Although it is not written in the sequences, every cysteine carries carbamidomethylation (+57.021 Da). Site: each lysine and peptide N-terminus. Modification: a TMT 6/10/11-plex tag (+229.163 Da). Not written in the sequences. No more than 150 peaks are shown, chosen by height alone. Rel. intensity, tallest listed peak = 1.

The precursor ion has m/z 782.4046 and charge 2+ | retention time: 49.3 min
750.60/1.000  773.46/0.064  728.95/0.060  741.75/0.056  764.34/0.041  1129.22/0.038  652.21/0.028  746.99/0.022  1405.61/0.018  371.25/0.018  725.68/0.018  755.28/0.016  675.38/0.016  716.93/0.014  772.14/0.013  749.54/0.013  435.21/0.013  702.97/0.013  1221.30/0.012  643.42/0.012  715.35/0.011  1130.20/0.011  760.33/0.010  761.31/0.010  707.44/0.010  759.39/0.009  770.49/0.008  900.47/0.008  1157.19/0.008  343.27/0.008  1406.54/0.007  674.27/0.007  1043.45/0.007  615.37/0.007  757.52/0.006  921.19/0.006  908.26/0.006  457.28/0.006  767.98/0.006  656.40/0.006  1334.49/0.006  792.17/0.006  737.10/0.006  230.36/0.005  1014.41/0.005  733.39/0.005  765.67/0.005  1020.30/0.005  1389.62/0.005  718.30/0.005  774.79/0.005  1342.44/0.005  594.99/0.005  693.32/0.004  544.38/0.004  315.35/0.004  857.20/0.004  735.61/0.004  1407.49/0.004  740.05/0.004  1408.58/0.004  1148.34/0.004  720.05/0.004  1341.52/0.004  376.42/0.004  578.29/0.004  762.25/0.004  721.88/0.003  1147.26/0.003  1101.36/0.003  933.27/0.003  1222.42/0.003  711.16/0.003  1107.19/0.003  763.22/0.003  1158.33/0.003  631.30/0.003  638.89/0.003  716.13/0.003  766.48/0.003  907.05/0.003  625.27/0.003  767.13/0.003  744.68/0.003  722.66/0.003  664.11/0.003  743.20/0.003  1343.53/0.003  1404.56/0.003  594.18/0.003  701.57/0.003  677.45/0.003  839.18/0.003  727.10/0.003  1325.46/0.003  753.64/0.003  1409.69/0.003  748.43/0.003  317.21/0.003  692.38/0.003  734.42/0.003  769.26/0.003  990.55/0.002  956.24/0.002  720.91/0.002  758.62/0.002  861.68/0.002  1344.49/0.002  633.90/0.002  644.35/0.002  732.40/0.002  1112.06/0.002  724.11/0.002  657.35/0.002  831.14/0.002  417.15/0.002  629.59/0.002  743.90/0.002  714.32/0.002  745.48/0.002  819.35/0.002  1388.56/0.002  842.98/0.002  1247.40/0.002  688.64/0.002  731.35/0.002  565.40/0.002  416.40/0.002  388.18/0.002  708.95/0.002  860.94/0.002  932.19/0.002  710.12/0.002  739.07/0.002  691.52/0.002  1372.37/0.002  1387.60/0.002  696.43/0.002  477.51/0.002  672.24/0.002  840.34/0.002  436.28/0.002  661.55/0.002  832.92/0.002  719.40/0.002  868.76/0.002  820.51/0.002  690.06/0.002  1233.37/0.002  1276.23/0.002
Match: INSVEQNDM[Oxidation]LR, probability 0.90
Backbone bonds with an ion: 1 of 10
Neutral mass: 1562.795 Da
Peaks accounted for:
| m/z | ion |
|---|---|
| 773.46 | precursor-H2O²⁺ |
| 1129.22 | b8 |
| 1130.20 | b8 isotope |

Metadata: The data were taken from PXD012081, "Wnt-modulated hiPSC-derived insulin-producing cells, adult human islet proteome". Origin (species): Homo sapiens. Sample details: run type: fraction series; material: hiPSC-derived pancreatic endocrine cells and adult pancreatic islets (mixed in TMT pool); extract: basic pH reversed-phase peptide fraction. The sample was digested using trypsin. Fragmentation by CID; spectra measured on Orbitrap Fusion. Fragment m/z values are accurate only to about 0.5.